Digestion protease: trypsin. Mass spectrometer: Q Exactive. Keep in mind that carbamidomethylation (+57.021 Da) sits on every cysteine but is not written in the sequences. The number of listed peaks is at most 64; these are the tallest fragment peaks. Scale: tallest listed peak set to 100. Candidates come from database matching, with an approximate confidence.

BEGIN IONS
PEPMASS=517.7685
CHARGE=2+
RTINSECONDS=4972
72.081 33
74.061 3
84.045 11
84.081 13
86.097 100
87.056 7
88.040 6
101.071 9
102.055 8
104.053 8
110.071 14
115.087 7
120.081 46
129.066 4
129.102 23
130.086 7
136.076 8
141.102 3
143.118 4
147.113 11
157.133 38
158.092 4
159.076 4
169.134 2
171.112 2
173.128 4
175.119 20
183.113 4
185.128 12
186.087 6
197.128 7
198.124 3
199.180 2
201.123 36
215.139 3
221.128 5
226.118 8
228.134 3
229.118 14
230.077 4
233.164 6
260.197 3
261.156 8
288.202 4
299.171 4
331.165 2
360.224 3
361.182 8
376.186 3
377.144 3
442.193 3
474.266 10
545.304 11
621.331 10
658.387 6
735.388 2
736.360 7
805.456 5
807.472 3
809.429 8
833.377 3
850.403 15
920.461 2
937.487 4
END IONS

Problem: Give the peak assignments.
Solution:
* 175.119 = y_1 +R
* 361.182 = y_3 +AD
* 474.266 = y_4 +L
* 621.331 = y_5 +F
* 736.360 = y_6 +D
* 850.403 = y_7 +N
* 185.128 = b_2 +AL
* 299.171 = b_3 +N
* 158.092 = y_1-NH3
* 833.377 = y_7-NH3
* 157.133 = a_2
* 228.134 = int LN
* 230.077 = int ND
* 377.144 = int NDF
* 86.097 = imm(L/I)
* 87.056 = imm(N)
* 88.040 = imm(D)
* 120.081 = imm(F)

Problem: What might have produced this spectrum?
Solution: ALNDFLADR
Confidence in the match: 99%
Apparently also in the isolation window: DLFLGQVNK (2+), giving y_1 147.113, b_2 229.118, y_2 261.156, y_3 360.224, b_3 376.186, y_5 545.304, y_6 658.387, y_7 805.456